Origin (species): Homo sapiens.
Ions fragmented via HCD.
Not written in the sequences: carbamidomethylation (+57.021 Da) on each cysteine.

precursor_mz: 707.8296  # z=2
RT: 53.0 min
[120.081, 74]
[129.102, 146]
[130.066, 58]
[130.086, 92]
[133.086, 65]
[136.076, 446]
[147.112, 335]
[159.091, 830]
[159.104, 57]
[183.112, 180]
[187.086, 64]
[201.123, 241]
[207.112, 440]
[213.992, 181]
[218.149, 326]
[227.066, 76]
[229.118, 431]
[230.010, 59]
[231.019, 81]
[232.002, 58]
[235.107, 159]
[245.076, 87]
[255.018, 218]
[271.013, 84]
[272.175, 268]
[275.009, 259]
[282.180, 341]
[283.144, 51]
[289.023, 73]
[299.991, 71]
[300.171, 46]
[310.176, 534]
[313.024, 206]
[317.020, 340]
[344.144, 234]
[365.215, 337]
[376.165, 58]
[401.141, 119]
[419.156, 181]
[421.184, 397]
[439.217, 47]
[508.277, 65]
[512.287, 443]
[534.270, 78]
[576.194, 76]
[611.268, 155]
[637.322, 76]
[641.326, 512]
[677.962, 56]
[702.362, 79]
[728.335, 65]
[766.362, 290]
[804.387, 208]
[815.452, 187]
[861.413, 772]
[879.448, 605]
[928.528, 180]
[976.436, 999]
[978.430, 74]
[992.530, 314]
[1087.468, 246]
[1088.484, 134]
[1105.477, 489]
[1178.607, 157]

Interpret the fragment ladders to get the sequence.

The precursor m/z of 707.8296 at charge 2+ translates to a neutral mass of 1413.645 Da.

y series (read from the C-terminus; start 19.018, water plus a proton):
y1 147.112: +128.094 = K
y2 218.149: +71.037 = A
y3 365.215: +147.066 = F
y4 512.287: +147.072 = F
y5 641.326: +129.039 = E
y6 804.387: +163.061 = Y
y7 861.413: +57.026 = G
y8 976.436: +115.023 = D
y9 1105.477: +129.041 = E
Subtracting the last y ion from MH+: 309.17 = a gap of unknown composition

b-ion series, N-terminus onward, starting at 1.007 (a proton):
b ion 310.176: +309.169 = a gap of unknown composition
b ion 439.217: +129.041 = E
b ion 611.268: +172.051 = a gap (could be D + G, in either order)

Combined: {309.169}EDGYEFFAK. These steps give only the mass of each gap.

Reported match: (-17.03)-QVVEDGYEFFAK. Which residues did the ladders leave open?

309.169 = (-17.03)-QVV (calculated 309.169)
Whole peptide: calculated 1413.645 Da, measured 1413.645.

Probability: 0.99
Matched peaks: 147.112 (y1), 218.149 (y2), 365.215 (y3), 512.287 (y4), 641.326 (y5), 804.387 (y6), 861.413 (y7), 976.436 (y8), 1105.477 (y9), 310.176 (b3), 439.217 (b4), 611.268 (b6), 129.102 (y1-H2O), 130.086 (y1-NH3), 201.123 (y2-NH3), 1087.468 (y9-H2O), 183.112 (a2), 282.180 (a3), 227.066 (ED-H2O internal), 229.118 (VE internal), 245.076 (ED internal), 344.144 (VED internal), 120.081 (imm. F), 136.076 (imm. Y)